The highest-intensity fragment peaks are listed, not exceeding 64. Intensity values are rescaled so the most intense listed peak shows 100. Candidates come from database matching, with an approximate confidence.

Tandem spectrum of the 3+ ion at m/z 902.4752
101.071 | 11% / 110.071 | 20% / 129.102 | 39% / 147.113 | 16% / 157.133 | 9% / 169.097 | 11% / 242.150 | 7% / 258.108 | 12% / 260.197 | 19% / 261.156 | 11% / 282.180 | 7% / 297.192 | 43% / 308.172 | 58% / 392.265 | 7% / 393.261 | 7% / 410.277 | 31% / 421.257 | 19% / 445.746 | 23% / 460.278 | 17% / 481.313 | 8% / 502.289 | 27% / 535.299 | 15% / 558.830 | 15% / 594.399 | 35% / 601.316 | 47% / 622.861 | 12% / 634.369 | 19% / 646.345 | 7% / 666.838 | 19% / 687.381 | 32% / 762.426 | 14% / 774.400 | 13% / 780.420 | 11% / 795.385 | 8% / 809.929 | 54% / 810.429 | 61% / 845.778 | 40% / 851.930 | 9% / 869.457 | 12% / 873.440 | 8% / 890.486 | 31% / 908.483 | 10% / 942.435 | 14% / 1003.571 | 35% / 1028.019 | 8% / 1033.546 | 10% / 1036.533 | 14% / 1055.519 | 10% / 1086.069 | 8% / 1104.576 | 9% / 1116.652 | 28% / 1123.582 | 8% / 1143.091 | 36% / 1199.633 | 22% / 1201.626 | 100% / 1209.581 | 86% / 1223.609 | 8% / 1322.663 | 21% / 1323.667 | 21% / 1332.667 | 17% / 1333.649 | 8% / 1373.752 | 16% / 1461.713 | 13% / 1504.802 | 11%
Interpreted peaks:
y1+ +K	147.113
y2+ +L	260.197
y4+ +AE	460.278
y6+ +AD	646.345
y7+ +Q	774.400
y9+ +MK	1033.546
y10+ +A	1104.576
y11+ +P	1201.626
y11++	601.316
y12+ +M	1332.667
y12++	666.838
y13+ +E	1461.713
y14++ +Q	795.385
y15++ +L	851.930
y16++ +L	908.483
y18++ +QQ	1036.533
y19++ +V	1086.069
y20++ +N	1143.091
y21++ +I	1199.633
y22+++ +H	845.778
y23+++ +A	869.457
b3+ +VAH	308.172
b4+ +I	421.257
b5+ +N	535.299
b6+ +V	634.369
b7+ +Q	762.426
b8+ +Q	890.486
b8++	445.746
b9+ +L	1003.571
b9++	502.289
b10+ +L	1116.652
b10++	558.830
b11++ +Q	622.861
b12+ +E	1373.752
b12++	687.381
b13+ +M	1504.802
b20++	1123.582
b22++ +AE	1223.609
y1-H2O+	129.102
y18-NH3++	1028.019
a4+	393.261
int(PA)	169.097
int(QL)	242.150
int(QE)	258.108
Q immonium	101.071
H immonium	110.071
Leading candidate: VAHINVQQLLQEMPAMKQADAELK - confident, 99%
Modified residues: none
Chemical formula: C117H197N33O36S2
Monoisotopic mass: 2704.4040 Da
Precursor error: -0.1 ppm
Bonds covered: 20 of 23
Protein match: Outer membrane chaperone Skp (OmpH) (Celly_1948, F0RD69)
Protein positions: 27-50
Neutral mass: 2704.404 Da
Probable second peptide in the scan: ALPAKLPDFFDVDINK (2+), giving y2+ 261.156, b3+ 282.180, b5+ 481.313, b6+ 594.399, y10+ 1209.581, y11+ 1322.663

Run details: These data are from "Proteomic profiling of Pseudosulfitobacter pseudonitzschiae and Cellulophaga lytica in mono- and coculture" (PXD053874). Organisms in this study: Cellulophaga lytica and Pseudosulfitobacter pseudonitzschiae. Peptides were generated by digestion with trypsin. Instrument used: Orbitrap Exploris 480. Fragmentation used: HCD.